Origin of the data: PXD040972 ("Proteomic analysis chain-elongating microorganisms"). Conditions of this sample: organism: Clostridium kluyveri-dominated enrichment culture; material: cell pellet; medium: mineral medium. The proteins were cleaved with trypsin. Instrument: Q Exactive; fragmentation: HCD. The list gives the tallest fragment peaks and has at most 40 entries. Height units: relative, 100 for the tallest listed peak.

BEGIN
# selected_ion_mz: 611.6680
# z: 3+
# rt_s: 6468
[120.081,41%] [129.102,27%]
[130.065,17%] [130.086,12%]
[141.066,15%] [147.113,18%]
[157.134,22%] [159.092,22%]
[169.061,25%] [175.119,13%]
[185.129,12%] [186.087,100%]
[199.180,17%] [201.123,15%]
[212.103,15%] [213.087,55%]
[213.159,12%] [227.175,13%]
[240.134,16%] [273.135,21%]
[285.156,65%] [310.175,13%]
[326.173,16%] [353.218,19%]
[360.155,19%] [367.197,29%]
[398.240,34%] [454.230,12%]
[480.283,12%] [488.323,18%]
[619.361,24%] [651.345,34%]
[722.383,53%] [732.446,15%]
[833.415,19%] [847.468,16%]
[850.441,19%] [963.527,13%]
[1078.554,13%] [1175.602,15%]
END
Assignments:
y1 +K: 147.113
y2 +Y: 310.175
y3 +G: 367.197
y4 +I: 480.283
y6 +GN: 651.345
y6^2: 326.173
y7 +A: 722.383
y8 +Q: 850.441
y9 +I: 963.527
y10 +D: 1078.554
y11 +P: 1175.602
b2 +AN: 186.087
b3 +V: 285.156
b4 +L: 398.240
y1-H2O: 129.102
y1-NH3: 130.086
y8-NH3: 833.415
b2-NH3: 169.061
internal LI-CO: 199.180
internal PD: 213.087
internal VL: 213.159
internal LI: 227.175
internal FPD: 360.155
internal PDIQ: 454.230
immonium F: 120.081
Ranking:
1) ANVLIFPDIQAGNIGYK, 99%
Mods: none; Calculated monoisotopic mass: 1831.9832 Da; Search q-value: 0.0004; Precursor neutral mass: 1831.982 Da